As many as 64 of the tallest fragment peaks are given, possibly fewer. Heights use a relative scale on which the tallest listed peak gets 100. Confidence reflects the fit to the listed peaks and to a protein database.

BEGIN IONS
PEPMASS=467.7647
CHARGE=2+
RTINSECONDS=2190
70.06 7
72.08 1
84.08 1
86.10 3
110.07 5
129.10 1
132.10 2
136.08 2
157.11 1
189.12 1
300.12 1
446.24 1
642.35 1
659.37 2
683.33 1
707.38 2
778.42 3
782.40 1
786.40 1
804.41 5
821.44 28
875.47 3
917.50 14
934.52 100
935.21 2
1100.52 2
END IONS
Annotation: {"132.10": "y1 +L", "189.12": "y2 +G", "707.38": "y7", "778.42": "y8 +A", "659.37": "b6", "642.35": "b6-NH3", "786.40": "b8-NH3", "934.52": "precursor", "86.10": "Imm-L/I"}
Suggested sequence: RAFAGRSGL 0.90
Mods: none
Formula: C40H67N15O11
Monoisotopic mass: 933.5144 Da
Explained intensity: 61%
Cleavages seen: 5 of 8
From protein: Zinc finger protein 121 (ZNF121, P58317)
Residues: 207-215
Organism: Homo sapiens
Precursor neutral mass: 933.515 Da

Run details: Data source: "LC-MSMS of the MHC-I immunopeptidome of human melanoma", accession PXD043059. The material is from Homo sapiens. Recorded for this sample: extract: MHC class I immunoprecipitated peptides. Take into account that no protease digestion was applied to these peptides. These spectra were measured on orbitrap.